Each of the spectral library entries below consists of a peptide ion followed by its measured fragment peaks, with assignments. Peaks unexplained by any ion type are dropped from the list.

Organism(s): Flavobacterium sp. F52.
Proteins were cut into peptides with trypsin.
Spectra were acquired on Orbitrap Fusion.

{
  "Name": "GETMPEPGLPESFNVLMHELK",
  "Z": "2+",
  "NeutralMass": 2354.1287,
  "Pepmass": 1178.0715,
  "mz": [268.164,288.120,389.239,516.206,526.299,645.262,770.426,798.415,855.945,911.460,912.408,968.999,1034.520,1169.062,1217.641],
  "ab": [184,184,104,313,55,631,204,229,303,114,661,999,413,164,283],
  "assignment": ["PGL internal","b3","y3","b5","y4","b6","y6","y14-18^2+","y15^2+","y16-18^2+","b9","y17^2+","y18^2+","parent-18^2+","y10"]
}
Est. probability: 0.99

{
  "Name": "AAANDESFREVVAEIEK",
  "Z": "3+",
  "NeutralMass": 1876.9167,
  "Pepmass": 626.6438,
  "mz": [328.160,443.191,518.283,602.965,603.296,620.641,645.331,653.854,709.361,718.371,767.377,775.884,824.392,832.909,868.422,903.933,916.501],
  "ab": [69,33,72,139,272,91,60,30,30,85,145,404,97,495,999,66,33],
  "assignment": ["b4","b5","y4","y16^3+","y16^3+ isotope","parent-18^3+","y11-17^2+","y11^2+","y12-18^2+","y12^2+","y13-17^2+","y13^2+","y14-17^2+","y14^2+","y15^2+","y16^2+","y8"]
}
Est. probability: 0.99

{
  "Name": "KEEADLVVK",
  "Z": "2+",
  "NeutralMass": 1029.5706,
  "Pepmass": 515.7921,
  "mz": [240.134,246.182,258.147,298.101,300.155,316.113,328.183,345.245,387.186,399.221,429.199,440.212,445.156,458.332,507.275,555.243,556.219,573.250,573.357,644.393,658.337,669.305,686.333,757.401,767.388,768.375,773.437,785.401,884.469,902.478],
  "ab": [57,102,80,47,145,95,83,103,85,46,126,64,189,86,774,158,263,606,110,308,206,107,833,297,88,213,894,999,275,713],
  "assignment": ["b2-18","y2","b2","EAD-18 internal","ADL internal","EAD internal","DLV internal","y3","b3","ADLV internal","EADL internal","b4-18","EEAD internal","y4","parent-17^2+","b5-18","b5-17","b5","y5","y6","a6","b6-17","b6","a7","b7-18","b7-17","y7","b7","b8","y8"]
}
Est. probability: 0.99

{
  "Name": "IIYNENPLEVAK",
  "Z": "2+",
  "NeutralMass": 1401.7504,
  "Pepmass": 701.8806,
  "mz": [317.219,428.252,504.280,507.257,580.278,580.779,588.790,615.315,633.321,636.829,656.393,770.435,899.480,1013.517,1176.587],
  "ab": [194,147,313,208,210,241,274,235,194,158,999,329,371,263,351],
  "assignment": ["y3","y4-18","b4","y9^2+","y10-17^2+","y10-17^2+ isotope","y10^2+","b5-18","b5","y11-17^2+","y6","y7","y8","y9","y10"]
}
Est. probability: 0.99